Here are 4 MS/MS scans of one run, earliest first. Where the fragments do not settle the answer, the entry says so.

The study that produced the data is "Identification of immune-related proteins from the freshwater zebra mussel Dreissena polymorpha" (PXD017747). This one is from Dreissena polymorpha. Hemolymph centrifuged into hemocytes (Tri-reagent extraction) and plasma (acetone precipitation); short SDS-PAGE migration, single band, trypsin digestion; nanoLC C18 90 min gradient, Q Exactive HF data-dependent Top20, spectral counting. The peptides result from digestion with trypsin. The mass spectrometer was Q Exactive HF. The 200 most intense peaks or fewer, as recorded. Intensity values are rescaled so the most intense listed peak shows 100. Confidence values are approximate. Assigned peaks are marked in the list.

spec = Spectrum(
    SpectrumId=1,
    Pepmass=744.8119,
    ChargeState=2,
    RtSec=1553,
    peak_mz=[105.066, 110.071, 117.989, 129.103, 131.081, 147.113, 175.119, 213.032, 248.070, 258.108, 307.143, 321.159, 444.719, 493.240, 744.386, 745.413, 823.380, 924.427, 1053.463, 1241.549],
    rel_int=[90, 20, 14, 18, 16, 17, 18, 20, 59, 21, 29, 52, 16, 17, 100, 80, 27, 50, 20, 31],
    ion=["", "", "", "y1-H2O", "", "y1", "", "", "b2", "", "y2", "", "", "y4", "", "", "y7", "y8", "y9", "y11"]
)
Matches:
* SC[Carbamidomethyl]TSETGC[Propionamide]VSVC[Carbamidomethyl]K 70%

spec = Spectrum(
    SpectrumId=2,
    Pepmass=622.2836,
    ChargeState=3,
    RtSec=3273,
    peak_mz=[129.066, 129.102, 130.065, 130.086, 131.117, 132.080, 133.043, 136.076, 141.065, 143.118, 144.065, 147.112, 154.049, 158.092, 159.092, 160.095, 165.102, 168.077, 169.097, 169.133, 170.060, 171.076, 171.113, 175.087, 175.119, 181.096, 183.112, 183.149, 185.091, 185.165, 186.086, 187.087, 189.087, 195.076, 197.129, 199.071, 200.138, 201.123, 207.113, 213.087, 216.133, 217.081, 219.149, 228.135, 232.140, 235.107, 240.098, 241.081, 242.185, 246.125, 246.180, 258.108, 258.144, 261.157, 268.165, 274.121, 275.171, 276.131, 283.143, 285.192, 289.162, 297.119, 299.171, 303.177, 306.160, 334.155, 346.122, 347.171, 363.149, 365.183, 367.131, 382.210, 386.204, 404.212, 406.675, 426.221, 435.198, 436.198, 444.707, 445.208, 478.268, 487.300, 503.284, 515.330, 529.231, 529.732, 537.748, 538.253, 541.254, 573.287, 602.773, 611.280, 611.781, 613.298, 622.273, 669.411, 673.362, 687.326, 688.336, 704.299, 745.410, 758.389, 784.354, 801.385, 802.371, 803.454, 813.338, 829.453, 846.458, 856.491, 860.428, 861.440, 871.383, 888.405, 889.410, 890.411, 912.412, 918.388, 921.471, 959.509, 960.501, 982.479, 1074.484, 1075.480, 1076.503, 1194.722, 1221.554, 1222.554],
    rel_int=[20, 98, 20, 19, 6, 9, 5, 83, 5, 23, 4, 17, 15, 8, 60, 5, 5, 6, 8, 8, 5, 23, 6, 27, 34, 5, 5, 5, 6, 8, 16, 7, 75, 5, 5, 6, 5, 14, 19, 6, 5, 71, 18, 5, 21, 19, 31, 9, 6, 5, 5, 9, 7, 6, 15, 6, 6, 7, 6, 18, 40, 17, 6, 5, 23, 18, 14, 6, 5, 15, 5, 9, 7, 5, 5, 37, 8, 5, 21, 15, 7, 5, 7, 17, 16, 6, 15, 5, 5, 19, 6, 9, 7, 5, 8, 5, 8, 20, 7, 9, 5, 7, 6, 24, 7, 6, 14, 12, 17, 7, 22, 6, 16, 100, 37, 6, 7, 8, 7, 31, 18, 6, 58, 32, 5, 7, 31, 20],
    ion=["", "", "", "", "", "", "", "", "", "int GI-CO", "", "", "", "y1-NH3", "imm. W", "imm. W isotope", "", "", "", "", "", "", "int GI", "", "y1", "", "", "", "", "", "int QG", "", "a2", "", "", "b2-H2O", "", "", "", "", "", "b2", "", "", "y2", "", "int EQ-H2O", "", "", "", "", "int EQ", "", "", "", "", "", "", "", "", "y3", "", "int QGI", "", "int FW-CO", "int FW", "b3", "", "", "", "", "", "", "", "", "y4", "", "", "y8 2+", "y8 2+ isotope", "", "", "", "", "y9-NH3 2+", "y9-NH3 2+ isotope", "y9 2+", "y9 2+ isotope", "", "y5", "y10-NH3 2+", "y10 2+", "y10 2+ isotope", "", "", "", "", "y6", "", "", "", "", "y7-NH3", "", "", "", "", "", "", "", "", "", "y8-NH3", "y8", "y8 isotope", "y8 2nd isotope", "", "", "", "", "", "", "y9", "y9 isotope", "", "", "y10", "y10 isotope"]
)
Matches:
* SEEQGIFWSNNFHGGR 99%
Error: +0.1 ppm
Explained intensity: 49%
Residues the ladder does not order: S1-E2, Q4-I6, S9-N10

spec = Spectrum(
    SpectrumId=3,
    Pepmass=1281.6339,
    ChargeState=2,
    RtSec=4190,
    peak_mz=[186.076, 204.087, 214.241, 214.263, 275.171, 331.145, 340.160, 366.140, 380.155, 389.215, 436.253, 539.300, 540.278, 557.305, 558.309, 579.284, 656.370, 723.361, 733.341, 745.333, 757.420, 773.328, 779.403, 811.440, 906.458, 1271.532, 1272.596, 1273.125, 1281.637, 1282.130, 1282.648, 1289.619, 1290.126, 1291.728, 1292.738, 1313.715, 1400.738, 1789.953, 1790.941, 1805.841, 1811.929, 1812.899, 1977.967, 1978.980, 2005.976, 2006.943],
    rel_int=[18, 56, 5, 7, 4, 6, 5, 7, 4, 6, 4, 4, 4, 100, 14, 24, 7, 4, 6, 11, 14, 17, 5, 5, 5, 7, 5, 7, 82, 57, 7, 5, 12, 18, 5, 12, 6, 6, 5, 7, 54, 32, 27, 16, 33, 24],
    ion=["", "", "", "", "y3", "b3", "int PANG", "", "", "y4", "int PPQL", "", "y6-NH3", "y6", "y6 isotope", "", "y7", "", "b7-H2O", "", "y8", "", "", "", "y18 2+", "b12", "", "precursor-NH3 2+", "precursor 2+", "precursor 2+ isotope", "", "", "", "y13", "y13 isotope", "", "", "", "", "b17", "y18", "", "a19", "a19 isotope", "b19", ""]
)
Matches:
* GLC[Carbamidomethyl]YGSLPGEQSPPQLVTVPANGAK plus a sodium ion in place of a proton (+21.982 Da), site not determined 40%

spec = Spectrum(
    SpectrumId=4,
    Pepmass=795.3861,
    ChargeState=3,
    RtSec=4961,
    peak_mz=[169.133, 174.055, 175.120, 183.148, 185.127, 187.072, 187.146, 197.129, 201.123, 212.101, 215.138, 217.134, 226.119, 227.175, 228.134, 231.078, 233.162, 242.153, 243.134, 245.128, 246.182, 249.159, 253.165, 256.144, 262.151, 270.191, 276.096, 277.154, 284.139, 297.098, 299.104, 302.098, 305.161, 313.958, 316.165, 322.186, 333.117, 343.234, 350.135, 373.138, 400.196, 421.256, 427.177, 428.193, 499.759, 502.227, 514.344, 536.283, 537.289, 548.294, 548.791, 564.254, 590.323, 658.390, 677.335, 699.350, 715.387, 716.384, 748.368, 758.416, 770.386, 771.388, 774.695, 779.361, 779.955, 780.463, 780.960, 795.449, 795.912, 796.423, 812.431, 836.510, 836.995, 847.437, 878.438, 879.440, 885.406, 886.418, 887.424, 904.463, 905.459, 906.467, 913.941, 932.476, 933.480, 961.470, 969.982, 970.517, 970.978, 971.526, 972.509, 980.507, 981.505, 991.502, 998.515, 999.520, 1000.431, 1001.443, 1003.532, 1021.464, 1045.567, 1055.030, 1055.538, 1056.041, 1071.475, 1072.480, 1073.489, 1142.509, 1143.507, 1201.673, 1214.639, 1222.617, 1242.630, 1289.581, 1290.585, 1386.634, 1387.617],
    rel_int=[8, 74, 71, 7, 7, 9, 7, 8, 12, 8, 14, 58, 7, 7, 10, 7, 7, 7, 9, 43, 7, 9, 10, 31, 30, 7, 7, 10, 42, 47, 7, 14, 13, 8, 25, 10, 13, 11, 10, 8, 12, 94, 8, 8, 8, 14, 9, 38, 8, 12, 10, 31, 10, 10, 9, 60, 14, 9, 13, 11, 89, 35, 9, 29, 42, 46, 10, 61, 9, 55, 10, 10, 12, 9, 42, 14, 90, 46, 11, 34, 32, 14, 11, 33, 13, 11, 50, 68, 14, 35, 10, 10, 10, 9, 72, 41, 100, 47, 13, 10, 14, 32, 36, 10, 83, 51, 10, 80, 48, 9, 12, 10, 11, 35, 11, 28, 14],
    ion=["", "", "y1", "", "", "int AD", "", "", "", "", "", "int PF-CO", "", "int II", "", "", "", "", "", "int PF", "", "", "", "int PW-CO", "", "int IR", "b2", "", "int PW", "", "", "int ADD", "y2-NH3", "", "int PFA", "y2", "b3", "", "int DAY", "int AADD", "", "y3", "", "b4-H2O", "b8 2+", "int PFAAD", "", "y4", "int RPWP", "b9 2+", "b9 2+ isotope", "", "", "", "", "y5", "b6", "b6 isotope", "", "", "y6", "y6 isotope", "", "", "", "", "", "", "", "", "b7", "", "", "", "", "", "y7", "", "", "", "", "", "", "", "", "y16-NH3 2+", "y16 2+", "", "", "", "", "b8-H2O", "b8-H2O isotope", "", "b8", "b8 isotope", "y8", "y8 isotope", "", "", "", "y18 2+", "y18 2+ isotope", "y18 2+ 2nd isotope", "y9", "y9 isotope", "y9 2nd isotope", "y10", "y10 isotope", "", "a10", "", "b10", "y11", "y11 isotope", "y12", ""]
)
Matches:
* GW[Dioxidation]GIIRPWPFAADDAYDVFR 90%
Error: -0.9 ppm
Explained intensity: 58%
Residues the ladder does not order: G1-W2, I5-R6